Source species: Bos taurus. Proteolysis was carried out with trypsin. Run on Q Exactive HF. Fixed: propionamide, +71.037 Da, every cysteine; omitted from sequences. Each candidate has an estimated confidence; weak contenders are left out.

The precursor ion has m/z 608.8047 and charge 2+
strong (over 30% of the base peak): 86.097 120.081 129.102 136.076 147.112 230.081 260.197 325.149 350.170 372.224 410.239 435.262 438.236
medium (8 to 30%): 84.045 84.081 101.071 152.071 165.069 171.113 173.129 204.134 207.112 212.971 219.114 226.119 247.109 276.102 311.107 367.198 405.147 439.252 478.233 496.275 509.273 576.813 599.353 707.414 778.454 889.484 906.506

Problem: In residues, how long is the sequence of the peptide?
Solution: It has 10 residues.

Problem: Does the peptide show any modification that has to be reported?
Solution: Yes, the peptide bears oxidation on M2.

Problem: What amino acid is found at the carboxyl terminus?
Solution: It is lysine (K).

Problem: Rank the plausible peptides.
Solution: YM(ox)QAVIQYGK
Reliability: 99%

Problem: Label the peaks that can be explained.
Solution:
84.045 imm. Q-NH3
84.081 imm. K-NH3
86.097 imm. L/I
101.071 imm. Q
129.102 y1-H2O+
136.076 imm. Y
147.112 y1+
204.134 y2+
247.109 b2-CH4SO+
311.107 b2+
350.170 y3-NH3+
367.198 y3+
478.233 y4-NH3+
707.414 y6+
778.454 y7+
889.484 y8-NH3+
906.506 y8+

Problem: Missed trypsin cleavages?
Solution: None present.

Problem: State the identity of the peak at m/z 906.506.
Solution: For m/z 906.506, the assignment is y8+: the last 8 residues (QAVIQYGK), charge 1+.

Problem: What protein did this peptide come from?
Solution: peptidylprolyl isomerase (FKBP5, G3MXV0), residues 284 to 293.